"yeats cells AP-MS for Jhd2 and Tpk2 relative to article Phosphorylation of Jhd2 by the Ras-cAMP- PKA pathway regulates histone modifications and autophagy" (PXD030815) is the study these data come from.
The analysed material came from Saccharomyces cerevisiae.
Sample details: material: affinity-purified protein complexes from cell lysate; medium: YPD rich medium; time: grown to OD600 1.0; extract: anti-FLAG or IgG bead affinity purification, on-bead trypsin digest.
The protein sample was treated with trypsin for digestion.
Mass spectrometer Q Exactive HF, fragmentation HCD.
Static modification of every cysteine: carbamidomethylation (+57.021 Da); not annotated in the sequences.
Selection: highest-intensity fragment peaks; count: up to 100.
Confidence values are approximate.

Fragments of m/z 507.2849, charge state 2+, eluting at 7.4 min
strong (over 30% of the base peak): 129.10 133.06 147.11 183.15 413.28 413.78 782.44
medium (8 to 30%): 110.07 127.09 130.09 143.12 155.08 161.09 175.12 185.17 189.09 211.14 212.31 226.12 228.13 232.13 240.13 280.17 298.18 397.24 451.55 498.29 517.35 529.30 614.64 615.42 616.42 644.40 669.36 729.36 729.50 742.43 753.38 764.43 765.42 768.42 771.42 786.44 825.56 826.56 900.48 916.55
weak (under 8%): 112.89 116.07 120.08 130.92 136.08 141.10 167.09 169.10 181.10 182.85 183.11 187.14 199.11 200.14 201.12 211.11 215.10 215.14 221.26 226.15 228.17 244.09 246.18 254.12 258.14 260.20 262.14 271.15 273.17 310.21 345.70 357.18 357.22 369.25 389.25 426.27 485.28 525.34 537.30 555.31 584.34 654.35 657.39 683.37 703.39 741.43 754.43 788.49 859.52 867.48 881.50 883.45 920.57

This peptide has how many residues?
Length: 9 residues.

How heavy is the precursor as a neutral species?
(m/z − 1.00728) × 2 = 1012.555 Da.

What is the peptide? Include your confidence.
INEKPTVVN
Match probability: 99%
Other contenders: none found

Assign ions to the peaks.
133.06 [y1] | 232.13 [y2] | 529.30 [y5] | 657.39 [y6] | 786.44 [y7] | 900.48 [y8] | 228.13 [b2] | 357.18 [b3] | 485.28 [b4] | 683.37 [b6] | 782.44 [b7] | 881.50 [b8] | 215.10 [y2-NH3] | 768.42 [y7-H2O] | 883.45 [y8-NH3] | 211.11 [b2-NH3] | 764.43 [b7-H2O] | 765.42 [b7-NH3] | 200.14 [a2] | 280.17 [int(PTV-H2O)] | 298.18 [int(PTV)] | 397.24 [int(PTVV)] | 426.27 [int(KPTV)]

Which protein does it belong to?
Multiprotein-bridging factor 1 (MBF1, O14467), residues 103 to 111.

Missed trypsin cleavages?
Zero.

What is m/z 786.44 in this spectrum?
The annotation at m/z 786.44 is y7, which stands for the last 7 residues (EKPTVVN), charge 1+.

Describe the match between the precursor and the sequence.
Calc. m/z 507.2849, error -0.1 ppm.